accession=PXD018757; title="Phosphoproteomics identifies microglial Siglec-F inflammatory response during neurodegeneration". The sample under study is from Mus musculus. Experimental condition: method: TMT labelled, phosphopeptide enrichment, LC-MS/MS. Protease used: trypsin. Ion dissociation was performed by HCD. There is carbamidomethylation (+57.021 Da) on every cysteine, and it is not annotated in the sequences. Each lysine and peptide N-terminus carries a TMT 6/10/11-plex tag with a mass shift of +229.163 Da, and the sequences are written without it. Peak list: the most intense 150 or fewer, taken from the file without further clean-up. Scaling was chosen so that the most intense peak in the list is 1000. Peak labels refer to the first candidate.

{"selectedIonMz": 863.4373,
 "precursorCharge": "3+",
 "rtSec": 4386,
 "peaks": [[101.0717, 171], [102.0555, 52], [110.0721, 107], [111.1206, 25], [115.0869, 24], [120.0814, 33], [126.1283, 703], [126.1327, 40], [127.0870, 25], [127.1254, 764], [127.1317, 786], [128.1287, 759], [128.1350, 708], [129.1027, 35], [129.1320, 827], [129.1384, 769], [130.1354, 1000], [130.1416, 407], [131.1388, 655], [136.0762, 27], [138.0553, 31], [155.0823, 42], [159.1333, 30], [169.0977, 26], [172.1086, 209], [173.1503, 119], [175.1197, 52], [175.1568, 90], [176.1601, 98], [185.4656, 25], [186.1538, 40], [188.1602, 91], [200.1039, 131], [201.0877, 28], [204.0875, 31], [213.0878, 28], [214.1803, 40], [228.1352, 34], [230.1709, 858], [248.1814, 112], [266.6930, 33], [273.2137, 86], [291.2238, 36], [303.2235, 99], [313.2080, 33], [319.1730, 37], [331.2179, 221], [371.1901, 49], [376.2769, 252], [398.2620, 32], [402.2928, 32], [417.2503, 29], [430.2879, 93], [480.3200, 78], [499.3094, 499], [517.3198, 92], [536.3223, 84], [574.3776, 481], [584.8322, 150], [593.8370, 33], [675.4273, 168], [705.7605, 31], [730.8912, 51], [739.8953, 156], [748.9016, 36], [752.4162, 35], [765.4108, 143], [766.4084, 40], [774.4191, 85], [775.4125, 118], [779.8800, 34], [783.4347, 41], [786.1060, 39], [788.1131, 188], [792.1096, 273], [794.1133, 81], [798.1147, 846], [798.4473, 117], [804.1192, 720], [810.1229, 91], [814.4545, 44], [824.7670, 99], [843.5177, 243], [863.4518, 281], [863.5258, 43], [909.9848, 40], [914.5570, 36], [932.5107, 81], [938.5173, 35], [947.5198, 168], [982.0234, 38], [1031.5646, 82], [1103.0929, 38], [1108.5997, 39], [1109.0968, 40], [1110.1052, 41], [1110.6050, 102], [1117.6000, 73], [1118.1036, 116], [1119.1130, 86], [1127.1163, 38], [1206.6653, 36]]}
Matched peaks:
  376.2769 y1 +K
  574.3776 y3 +PT
  675.4273 y4 +T
  843.5177 y6 +PA
  914.5570 y7 +A
  331.2179 b1 +T
  430.2879 b2 +V
  947.5198 y17-H3PO4^2+
  499.3094 b3-H3PO4
  584.8322 b9-H3PO4^2+
  303.2235 a1
  402.2928 a2
  230.1709 cleaved tag
  126.1283 tag reporter
  126.1327 tag reporter
  127.1254 tag reporter
  127.1317 tag reporter
  128.1287 tag reporter
  128.1350 tag reporter
  129.1320 tag reporter
  129.1384 tag reporter
  130.1354 tag reporter
  130.1416 tag reporter
  131.1388 tag reporter
Ranked matches:
#1 TVS[Phospho]PSTIRDGPSS[Phospho]APATPTK [very weak, 30%]
#2 TVS[Phospho]PSTIRDGPS[Phospho]SAPATPTK [very weak, 25%]
#3 TVSPSTIRDGPS[Phospho]S[Phospho]APATPTK [very weak, 10%]
#4 TVSPS[Phospho]TIRDGPSS[Phospho]APATPTK [very weak, 10%]
Same sequence; the site is what is uncertain.
Neutral mass: 2587.290 Da